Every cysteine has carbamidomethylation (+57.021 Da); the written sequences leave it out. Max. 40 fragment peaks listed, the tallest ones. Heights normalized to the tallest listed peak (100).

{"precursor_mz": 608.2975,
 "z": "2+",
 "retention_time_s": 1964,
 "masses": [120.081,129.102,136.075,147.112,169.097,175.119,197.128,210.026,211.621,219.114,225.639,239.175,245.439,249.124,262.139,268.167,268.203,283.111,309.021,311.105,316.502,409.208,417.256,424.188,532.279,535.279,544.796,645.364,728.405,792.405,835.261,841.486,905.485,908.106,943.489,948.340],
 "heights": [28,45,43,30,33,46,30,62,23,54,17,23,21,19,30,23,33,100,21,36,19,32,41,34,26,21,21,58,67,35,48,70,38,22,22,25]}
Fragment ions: y1 (175.119), y3 (417.256), y4 (532.279), y5 (645.364), y6 (792.405), y7 (905.485), b2 (311.105), b3 (424.188), y6-CH4SO (728.405), y7-CH4SO (841.486), a2 (283.111), imm(Y) (136.075)
ID: M[Oxidation]YLM[Oxidation]LDNKR
Probability correct: 99%
Calculated monoisotopic mass: 1214.5788 Da
Precursor mass error: +1.4 ppm
Matched intensity: 46%
Cleavages seen: 6 of 8
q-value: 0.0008
Protein match: Signal transducer and activator of transcription 1-alpha/beta (STAT1, P42224)
Position in protein: 202-210
Organism: Homo sapiens
Neutral mass: 1214.580 Da
Residues the ladder does not order: M1-Y2, N7-K8

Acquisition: Proteins were cut into peptides with trypsin. MS/MS on Q Exactive, fragmentation by HCD.